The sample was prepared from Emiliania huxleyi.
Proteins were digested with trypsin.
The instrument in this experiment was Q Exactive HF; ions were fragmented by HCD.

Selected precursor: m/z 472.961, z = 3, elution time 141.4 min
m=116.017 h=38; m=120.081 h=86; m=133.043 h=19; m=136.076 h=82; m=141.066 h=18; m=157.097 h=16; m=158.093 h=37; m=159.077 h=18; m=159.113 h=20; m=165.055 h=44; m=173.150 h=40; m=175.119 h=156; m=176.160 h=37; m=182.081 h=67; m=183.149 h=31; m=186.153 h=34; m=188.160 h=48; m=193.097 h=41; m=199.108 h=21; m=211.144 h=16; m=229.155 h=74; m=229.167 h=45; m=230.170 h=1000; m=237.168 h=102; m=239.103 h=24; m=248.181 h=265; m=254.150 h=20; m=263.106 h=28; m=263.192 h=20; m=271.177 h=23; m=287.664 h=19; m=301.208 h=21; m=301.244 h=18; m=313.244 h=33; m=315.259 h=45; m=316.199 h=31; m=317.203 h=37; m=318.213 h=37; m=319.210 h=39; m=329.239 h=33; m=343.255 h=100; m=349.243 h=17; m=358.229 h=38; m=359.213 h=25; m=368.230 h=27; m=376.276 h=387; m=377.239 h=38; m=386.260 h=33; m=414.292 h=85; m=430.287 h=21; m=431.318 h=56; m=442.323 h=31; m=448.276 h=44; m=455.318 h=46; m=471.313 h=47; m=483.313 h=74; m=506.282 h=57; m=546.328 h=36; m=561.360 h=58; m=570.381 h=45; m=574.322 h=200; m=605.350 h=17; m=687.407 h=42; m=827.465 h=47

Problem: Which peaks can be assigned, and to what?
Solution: y1 +K(tmt) = 376.276, y2++ +P = 237.168, b1 +(tmt)-I = 343.255, b2 +A = 414.292, b3 +C(cam) = 574.322, b4 +L = 687.407, y2-H2O = 455.318, b6-H2O = 827.465, a1 = 315.259, a3 = 546.328, imm(C(cam)) = 133.043, intact tag = 230.170

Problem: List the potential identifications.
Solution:
- (tmt)-IAC(cam)LASVPK(tmt) (confidence 99%)